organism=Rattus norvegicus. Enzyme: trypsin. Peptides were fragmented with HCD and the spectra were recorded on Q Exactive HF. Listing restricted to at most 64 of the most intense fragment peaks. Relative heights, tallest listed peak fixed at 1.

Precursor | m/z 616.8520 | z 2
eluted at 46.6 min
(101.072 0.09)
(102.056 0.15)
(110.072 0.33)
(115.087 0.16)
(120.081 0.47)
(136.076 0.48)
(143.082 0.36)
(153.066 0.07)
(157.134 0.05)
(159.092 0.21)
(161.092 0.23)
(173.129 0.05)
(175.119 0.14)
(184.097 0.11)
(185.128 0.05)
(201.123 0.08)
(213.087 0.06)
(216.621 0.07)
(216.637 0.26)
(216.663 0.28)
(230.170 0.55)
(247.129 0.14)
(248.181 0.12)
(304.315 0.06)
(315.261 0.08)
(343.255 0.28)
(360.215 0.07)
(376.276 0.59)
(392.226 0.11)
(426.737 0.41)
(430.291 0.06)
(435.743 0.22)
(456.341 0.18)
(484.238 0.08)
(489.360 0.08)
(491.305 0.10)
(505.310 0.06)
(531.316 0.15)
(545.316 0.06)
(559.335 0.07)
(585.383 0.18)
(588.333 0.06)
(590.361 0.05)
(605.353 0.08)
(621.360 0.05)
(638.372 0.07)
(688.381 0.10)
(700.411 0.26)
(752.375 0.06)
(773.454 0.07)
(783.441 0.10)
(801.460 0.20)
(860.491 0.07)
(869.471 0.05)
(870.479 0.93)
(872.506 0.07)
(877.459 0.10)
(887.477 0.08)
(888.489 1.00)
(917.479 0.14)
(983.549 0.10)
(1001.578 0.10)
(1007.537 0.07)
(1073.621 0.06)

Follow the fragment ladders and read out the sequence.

Neutral precursor mass: 1231.689 Da, from m/z 616.8520 at charge 2+.

In the b series, reading runs from the N-terminus and begins at a proton (1.007):
b1 343.255: +342.248 = L/I with the terminal +229.16
b2 456.341: +113.086 = L/I
b3 585.383: +129.042 = E
b4 700.411: +115.028 = D
b5 801.460: +101.049 = T
b6 888.489: +87.029 = S
b7 1001.578: +113.089 = L/I
Last b ion to MH+ minus water: 213.11 = possibly G + R, or N + V (order not shown)

Sequence with mass gaps: (tmt)-LLEDTSL[213.11]. Mass does not tell L from I, so L stands for either.

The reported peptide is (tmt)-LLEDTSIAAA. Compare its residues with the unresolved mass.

213.11 = AAA (calculated 213.111)
Whole peptide: calculated 1231.686 Da, measured 1231.689.

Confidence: 99%
Explained peaks:
* 888.489 = b6
* 870.479 = b6-H2O
* 230.170 = intact tag
* 143.082 = y2-H2O
* 343.255 = b1
* 700.411 = b4
* 161.092 = y2
* 801.460 = b5
* 456.341 = b2
* 585.383 = b3
* 102.056 = immonium E
* 783.441 = b5-H2O
* 1001.578 = b7
* 315.261 = a1
* 860.491 = a6